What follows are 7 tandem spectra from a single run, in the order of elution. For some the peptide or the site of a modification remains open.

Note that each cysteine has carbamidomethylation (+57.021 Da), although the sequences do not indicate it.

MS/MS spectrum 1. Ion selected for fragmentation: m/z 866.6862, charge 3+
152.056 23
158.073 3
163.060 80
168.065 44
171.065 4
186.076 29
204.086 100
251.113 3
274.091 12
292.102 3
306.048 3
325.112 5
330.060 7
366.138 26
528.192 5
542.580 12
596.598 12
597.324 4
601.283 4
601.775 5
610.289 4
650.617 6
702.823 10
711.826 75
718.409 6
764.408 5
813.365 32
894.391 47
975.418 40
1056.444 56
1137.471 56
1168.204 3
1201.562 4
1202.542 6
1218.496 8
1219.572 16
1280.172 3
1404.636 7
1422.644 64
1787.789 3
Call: not identified
Observed mass: 2597.037 Da

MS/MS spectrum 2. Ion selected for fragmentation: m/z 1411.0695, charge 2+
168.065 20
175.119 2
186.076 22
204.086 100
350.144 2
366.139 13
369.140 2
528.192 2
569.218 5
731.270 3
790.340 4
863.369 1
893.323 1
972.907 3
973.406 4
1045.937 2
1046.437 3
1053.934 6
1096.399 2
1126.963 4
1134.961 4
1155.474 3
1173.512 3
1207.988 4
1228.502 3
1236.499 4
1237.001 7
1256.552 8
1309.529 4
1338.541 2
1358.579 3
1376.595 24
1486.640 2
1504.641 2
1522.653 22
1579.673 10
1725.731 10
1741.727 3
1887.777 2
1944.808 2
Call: unknown
Observed mass: 2820.124 Da

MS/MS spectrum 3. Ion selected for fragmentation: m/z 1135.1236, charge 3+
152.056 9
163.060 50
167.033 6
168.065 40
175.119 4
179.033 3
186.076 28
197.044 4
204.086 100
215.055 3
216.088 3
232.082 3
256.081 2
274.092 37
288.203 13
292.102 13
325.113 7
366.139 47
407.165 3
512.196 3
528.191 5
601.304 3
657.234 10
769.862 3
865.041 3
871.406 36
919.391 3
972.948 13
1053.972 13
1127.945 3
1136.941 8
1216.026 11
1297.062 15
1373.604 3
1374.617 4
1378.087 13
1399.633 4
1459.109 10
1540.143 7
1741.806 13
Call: unknown
Observed mass: 3402.349 Da

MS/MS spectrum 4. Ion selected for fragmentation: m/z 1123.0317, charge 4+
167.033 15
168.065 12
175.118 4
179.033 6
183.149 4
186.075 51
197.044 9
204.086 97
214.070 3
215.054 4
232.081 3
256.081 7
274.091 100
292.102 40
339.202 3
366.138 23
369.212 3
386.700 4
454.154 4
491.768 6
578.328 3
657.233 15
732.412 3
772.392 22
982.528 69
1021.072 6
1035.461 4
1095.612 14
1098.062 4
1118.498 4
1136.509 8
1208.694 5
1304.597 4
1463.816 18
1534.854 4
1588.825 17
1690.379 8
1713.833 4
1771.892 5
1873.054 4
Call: unassigned
Observed mass: 4488.098 Da

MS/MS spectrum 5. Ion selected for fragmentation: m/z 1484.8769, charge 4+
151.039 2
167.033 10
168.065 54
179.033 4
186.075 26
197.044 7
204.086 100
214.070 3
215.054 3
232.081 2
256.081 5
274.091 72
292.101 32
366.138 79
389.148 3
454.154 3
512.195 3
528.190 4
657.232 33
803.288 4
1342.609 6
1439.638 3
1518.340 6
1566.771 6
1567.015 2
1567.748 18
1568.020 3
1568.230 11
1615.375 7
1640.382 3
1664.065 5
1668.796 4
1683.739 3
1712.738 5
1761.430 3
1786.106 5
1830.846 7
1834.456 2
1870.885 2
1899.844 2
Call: unknown
Observed mass: 5935.478 Da

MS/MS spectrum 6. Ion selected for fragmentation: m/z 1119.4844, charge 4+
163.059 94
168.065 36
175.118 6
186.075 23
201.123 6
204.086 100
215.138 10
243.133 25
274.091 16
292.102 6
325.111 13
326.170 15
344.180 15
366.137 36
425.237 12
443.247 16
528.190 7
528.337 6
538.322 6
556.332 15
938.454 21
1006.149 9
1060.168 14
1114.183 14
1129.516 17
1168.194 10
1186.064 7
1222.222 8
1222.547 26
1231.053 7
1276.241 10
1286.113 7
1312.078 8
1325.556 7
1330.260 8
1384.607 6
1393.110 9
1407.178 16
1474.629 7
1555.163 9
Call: IETVLPAEFFEVLSSSQNGSYHR with an N-glycan of about 1865 Da, composition not settled
Confidence in the match: probable
Observed mass: 4473.908 Da
Annotated peaks:
ion	m/z
y1	175.118
b2	243.133
b3	344.180
b4	443.247
b5	556.332
b3-H2O	326.170
b4-H2O	425.237
b5-H2O	538.322
a2	215.138
a5	528.337
HexNAc-2H2O oxonium	168.065
HexNAc-H2O oxonium	186.075
HexNAc oxonium	204.086
HexHexNAc oxonium	366.137
Hex2HexNAc oxonium	528.190
Y1^3+	938.454
Y2^3+	1006.149
Y3^3+	1060.168
Y4^3+	1114.183
Y5^3+	1168.194
Y1^2+	1407.178
internal TV	201.123

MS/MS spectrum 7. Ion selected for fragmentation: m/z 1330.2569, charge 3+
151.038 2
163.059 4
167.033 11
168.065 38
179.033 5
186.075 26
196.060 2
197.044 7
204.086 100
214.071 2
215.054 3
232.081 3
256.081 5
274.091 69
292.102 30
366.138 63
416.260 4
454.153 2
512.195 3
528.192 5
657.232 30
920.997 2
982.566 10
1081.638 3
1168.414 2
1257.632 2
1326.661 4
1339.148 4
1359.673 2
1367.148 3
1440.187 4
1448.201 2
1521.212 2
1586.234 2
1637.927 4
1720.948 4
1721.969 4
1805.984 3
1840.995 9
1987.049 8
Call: N(HexNAc4Hex5Fuc1NeuAc2)LTEVVPQLLDQLR
Confidence in the match: probable
Elemental formula: C162H270N26O88
Intensity explained: 83%
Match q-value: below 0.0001
Observed mass: 3987.749 Da
Order not shown by the fragments: N1-V5, P7-D11, Q12-R14
Annotated peaks:
ion	m/z
y3	416.260
y8	982.566
y9	1081.638
HexNAc-2H2O oxonium	168.065
HexNAc-H2O oxonium	186.075
HexNAc oxonium	204.086
NeuAc-H2O oxonium	274.091
NeuAc oxonium	292.102
HexHexNAc oxonium	366.138
HexHexNAcFuc oxonium	512.195
Hex2HexNAc oxonium	528.192
HexHexNAcNeuAc oxonium	657.232
Y1^2+	920.997
Y0	1637.927
Y1	1840.995
Y1+Fuc	1987.049

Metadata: Protease used: trypsin. For these spectra the fragmentation method was HCD.